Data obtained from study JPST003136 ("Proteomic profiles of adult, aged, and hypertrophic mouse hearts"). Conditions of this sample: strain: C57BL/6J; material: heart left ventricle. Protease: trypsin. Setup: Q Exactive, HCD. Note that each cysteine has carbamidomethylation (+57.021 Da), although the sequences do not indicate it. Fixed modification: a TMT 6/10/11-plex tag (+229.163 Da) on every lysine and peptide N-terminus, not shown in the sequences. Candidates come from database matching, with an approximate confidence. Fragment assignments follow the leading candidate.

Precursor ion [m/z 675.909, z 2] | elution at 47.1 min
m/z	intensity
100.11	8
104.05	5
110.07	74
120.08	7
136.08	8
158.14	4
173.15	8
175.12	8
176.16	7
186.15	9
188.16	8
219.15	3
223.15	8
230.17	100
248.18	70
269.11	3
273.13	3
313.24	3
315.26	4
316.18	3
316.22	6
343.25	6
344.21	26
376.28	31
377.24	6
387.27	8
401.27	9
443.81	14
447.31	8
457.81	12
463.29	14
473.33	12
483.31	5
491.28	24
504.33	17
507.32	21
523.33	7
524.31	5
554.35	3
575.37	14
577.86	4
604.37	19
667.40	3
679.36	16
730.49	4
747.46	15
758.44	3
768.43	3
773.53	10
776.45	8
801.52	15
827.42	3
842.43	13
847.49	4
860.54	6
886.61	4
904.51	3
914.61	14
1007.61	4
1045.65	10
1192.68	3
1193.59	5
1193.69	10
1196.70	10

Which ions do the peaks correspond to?
376.28: y1 +K, 447.31: y2 +A, 504.33: y3 +G, 575.37: y4 +A, 747.46: y6 +AT, 860.54: y7 +L, 1007.61: y8 +F, 344.21: b1 +N, 491.28: b2 +F, 604.37: b3 +L, 776.45: b5 +AT, 847.49: b6 +A, 904.51: b7 +G, 758.44: b5-H2O, 316.22: a1, 463.29: a2, 667.40: parent-NH3++, 120.08: immonium F, 230.17: tag ion

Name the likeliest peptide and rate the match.
NFLATAGAK 99%

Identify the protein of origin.
Aconitate hydratase, mitochondrial (Aco2, Q99KI0), residues 152 to 160.

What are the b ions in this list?
b1, b2, b3, b5, b6 and b7.

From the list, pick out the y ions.
y1, y2, y3, y4, y6, y7 and y8.

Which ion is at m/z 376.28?
Peak at m/z 376.28, assigned y1: the last residue (K), charge 1+.